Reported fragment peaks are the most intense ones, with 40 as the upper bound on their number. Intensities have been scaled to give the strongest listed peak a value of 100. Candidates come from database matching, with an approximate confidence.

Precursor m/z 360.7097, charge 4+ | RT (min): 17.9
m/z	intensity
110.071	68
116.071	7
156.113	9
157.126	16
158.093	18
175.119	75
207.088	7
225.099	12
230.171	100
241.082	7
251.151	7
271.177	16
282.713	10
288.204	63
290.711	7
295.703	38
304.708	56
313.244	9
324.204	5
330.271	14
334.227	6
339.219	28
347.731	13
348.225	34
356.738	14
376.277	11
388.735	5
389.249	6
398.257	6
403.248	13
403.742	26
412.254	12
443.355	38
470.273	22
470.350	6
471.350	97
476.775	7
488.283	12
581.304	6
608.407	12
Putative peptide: K[TMT6plex]IHSQEEALR
Estimated confidence: 75%
Other candidates: [TMT6plex]-KIHSQEEALR (15%)
The fragments leave the site open.
Taxon: Homo sapiens
Identified fragments (top candidate): 110.07 = immonium H, 158.09 = y1-NH3, 175.12 = y1, 207.09 = internal HS-H2O, 225.10 = internal HS, 230.17 = whole tag, 251.15 = internal IH, 271.18 = y2-NH3, 288.20 = y2, 295.70 = b3-H2O^2+, 304.71 = b3^2+, 330.27 = a1, 339.22 = b4-H2O^2+, 348.23 = b4^2+, 403.25 = b5-H2O^2+, 403.74 = b5-NH3^2+, 412.25 = b5^2+, 443.36 = a2, 470.27 = y4-H2O, 471.35 = b2, 476.78 = b6^2+, 488.28 = y4, 608.41 = b3

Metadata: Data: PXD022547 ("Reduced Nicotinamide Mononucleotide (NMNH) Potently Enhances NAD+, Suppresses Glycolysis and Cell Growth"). The sample derives from Homo sapiens. Sample details: material: cultured cells. Protein cleavage by trypsin. For these measurements the instrument was Orbitrap Fusion Lumos and fragmentation was done by HCD.